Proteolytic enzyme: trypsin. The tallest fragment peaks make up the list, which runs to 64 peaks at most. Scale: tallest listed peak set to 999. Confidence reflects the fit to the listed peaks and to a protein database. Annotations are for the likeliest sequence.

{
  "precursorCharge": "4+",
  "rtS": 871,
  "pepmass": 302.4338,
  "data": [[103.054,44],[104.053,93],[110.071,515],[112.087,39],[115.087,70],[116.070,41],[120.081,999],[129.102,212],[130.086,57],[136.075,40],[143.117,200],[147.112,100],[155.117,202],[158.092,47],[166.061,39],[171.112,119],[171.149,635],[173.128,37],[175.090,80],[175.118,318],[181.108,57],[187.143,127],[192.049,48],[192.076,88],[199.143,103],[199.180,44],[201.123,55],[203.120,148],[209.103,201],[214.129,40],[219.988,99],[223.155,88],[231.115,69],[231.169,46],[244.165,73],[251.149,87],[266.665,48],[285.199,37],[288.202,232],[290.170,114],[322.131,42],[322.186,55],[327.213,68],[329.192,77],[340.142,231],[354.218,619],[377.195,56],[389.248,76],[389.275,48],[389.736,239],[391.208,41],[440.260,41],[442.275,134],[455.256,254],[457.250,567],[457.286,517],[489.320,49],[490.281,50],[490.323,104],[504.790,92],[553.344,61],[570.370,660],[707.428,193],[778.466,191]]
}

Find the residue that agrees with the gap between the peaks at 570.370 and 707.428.
The match is histidine (H): gap 137.058, residue mass 137.059.

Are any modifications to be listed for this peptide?
No reportable modification.

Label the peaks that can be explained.
570.370 is y5; 171.149 is a2; 354.218 is y6++; 457.286 is y4; 110.071 is Imm-H; 455.256 is y8++; 389.736 is y7++; 340.142 is int. MAH; 129.102 is y1-H2O; 209.103 is int. AH; 143.117 is int. LG-CO; 707.428 is y6; 778.466 is y7; 203.120 is int. VM-CO; 171.112 is int. LG; 199.143 is b2; 147.112 is y1; 104.053 is Imm-M; 504.790 is y9++; 223.155 is int. HL-CO; 251.149 is int. HL; 244.165 is y2; 231.115 is int. VM; 327.213 is int. LGR; 553.344 is y5-NH3; 130.086 is y1-NH3; 181.108 is int. AH-CO; 322.186 is int. AHL; 440.260 is y4-NH3; 214.129 is int. GR; 112.087 is Imm-R-NH3

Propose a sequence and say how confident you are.
VVVMAHLGRPK
Est. probability: 99%

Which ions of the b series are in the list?
b2.